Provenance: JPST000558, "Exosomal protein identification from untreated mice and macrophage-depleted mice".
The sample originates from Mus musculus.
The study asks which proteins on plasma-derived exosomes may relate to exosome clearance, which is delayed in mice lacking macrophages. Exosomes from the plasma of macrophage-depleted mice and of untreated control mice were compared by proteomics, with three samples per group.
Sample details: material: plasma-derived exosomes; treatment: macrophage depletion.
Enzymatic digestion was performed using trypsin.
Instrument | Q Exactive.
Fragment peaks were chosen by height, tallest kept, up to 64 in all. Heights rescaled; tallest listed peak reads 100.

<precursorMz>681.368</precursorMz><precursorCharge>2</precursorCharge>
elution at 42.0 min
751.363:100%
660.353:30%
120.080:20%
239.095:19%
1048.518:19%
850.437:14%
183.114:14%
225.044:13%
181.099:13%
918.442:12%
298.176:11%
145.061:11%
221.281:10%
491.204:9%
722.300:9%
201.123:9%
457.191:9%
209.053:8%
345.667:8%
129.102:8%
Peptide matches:
1) VTLPTVPGDYTAK 90%
Modifications: none
Chemical formula: C62H100N14O20
Monoisotopic mass: 1360.7238 Da
Cleavages seen: 4 of 12
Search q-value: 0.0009
Protein's organism: Mus musculus
Neutral mass: 1360.721 Da
Interpreted peaks:
751.363:100% y7
660.353:30% n/a
120.080:20% n/a
239.095:19% n/a
1048.518:19% y10
850.437:14% y8
183.114:14% b2-H2O
225.044:13% n/a
181.099:13% n/a
918.442:12% n/a
298.176:11% int(PTV)
145.061:11% n/a
221.281:10% n/a
491.204:9% n/a
722.300:9% n/a
201.123:9% b2
457.191:9% n/a
209.053:8% n/a
345.667:8% n/a
129.102:8% y1-H2O